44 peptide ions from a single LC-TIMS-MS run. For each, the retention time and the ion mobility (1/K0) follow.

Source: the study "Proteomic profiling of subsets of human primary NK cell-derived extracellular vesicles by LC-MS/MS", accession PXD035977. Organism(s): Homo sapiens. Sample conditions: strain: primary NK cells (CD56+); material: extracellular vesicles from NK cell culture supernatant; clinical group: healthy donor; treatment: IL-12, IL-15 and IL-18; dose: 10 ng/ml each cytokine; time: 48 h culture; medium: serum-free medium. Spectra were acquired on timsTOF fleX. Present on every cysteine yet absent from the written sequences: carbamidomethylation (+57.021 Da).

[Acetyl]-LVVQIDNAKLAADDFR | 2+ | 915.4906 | 40.1 min | 1.107
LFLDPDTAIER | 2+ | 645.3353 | 33.7 min | 0.945
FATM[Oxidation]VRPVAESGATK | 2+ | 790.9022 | 11.9 min | 1.051
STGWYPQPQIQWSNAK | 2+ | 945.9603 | 33.2 min | 1.128
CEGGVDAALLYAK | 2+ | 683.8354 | 27.2 min | 0.957
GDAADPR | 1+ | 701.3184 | 10.3 min | 1.006
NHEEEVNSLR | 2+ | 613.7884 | 8.2 min | 0.900
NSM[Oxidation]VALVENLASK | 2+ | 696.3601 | 26.6 min | 0.960
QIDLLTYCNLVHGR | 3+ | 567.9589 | 34.0 min | 0.867
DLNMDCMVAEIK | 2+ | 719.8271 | 28.6 min | 0.970
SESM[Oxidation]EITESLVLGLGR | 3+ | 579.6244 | 41.3 min | 0.869
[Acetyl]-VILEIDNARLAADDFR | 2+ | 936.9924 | 41.2 min | 1.126
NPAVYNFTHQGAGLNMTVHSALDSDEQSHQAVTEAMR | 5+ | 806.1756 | 31.3 min | 1.000
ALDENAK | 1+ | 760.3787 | 9.4 min | 0.956
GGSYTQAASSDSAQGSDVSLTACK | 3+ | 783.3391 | 18.2 min | 1.008
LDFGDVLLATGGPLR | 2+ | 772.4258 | 52.9 min | 1.027
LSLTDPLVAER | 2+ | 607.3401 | 33.4 min | 0.918
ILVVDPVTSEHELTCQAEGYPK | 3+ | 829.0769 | 33.6 min | 0.961
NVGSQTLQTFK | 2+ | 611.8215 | 17.8 min | 0.895
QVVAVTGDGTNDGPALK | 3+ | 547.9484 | 20.1 min | 0.873
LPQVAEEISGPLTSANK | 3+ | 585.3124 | 33.2 min | 0.880
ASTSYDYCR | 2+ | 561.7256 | 9.1 min | 0.861
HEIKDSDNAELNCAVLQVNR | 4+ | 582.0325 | 20.7 min | 0.859
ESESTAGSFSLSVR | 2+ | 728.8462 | 23.7 min | 0.975
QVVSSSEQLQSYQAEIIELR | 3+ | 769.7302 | 39.2 min | 0.986
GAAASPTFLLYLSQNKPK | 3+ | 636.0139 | 34.9 min | 0.934
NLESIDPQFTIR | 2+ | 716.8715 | 33.4 min | 0.982
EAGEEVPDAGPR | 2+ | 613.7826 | 11.2 min | 0.881
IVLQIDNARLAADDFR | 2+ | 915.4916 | 40.1 min | 1.118
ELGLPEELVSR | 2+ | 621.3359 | 33.6 min | 0.918
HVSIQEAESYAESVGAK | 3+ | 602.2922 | 26.7 min | 0.914
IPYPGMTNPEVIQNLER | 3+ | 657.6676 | 38.1 min | 0.918
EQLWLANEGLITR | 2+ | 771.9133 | 38.8 min | 1.018
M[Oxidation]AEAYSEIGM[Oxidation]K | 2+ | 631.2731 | 11.6 min | 0.906
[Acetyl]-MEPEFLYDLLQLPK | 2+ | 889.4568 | 65.6 min | 1.190
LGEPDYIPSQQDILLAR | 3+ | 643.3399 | 39.3 min | 0.906
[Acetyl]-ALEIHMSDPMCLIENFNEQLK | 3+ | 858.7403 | 60.3 min | 0.986
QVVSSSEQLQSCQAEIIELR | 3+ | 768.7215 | 32.2 min | 0.975
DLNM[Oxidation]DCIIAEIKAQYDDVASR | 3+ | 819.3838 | 48.6 min | 0.931
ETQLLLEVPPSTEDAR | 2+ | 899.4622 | 33.1 min | 1.107
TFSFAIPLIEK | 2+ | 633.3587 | 49.3 min | 0.903
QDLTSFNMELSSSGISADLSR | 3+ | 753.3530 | 44.2 min | 1.000
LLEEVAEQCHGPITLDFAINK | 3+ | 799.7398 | 41.4 min | 0.920
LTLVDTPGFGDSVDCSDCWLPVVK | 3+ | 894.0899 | 54.3 min | 1.014